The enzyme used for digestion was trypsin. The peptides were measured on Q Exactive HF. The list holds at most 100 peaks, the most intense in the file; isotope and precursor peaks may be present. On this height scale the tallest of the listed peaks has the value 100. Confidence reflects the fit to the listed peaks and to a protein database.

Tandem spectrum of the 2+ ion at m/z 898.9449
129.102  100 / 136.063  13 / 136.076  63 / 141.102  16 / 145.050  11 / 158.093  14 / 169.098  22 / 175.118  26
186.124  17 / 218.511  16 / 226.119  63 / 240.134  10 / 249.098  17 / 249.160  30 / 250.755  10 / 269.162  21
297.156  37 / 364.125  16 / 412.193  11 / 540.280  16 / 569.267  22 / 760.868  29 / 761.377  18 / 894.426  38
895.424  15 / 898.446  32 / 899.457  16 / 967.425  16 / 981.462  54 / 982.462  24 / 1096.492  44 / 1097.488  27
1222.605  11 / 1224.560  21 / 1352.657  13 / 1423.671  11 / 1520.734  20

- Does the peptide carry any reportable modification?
  No, nothing to report.

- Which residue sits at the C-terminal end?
  R = arginine.

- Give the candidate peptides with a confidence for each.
  LYPAGAKDSPVEYSGSR [99%]

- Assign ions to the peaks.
  175.118,y1
569.267,y5
894.426,y8
981.462,y9
1096.492,y10
1352.657,y13
1423.671,y14
1520.734,y15
760.868,y15++
158.093,y1-NH3
249.160,a2
141.102,int PA-CO
169.098,int PA
226.119,int PAG
297.156,int PAGA
540.280,int PAGAKD
136.076,immonium Y
761.377,y15++ isotope
895.424,y8 isotope
982.462,y9 isotope
1097.488,y10 isotope

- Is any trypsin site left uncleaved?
  1, on the C-terminal side of K7.